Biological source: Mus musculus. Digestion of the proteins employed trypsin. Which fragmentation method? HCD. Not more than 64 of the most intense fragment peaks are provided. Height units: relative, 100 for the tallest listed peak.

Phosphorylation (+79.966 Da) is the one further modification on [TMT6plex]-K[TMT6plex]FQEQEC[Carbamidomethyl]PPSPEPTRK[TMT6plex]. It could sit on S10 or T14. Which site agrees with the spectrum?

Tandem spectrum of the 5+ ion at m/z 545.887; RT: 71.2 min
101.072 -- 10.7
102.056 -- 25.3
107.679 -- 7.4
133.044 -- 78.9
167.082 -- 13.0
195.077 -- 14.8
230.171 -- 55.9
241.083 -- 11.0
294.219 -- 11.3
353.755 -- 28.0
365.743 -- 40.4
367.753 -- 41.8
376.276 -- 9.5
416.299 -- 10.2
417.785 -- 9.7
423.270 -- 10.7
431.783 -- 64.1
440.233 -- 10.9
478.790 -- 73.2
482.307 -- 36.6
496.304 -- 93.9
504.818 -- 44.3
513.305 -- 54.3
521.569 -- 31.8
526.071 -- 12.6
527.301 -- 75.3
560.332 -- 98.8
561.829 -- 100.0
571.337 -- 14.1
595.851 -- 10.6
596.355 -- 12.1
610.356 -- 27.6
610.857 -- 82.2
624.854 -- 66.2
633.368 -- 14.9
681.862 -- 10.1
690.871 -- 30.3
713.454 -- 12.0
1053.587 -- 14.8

A modification at S10 accounts for y4^2+ at 365.743 and y6^2+ at 478.790, whereas one at T14 does not. The modification is assigned to S10: [TMT6plex]-K[TMT6plex]FQEQEC[Carbamidomethyl]PPS[Phospho]PEPTRK[TMT6plex].

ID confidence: 0.99
Ion assignments:
376.276,y1
365.743,y4^2+
478.790,y6^2+
294.219,b1^2+
367.753,b2^2+
431.783,b3^2+
496.304,b4^2+
560.332,b5^2+
624.854,b6^2+
713.454,y4-NH3
513.305,y7-H3PO4^2+
561.829,y8-H3PO4^2+
610.356,y9-H3PO4^2+
423.270,b3-NH3^2+
101.072,Imm-Q
102.056,Imm-E
133.044,Imm-C(cam)
230.171,cleaved tag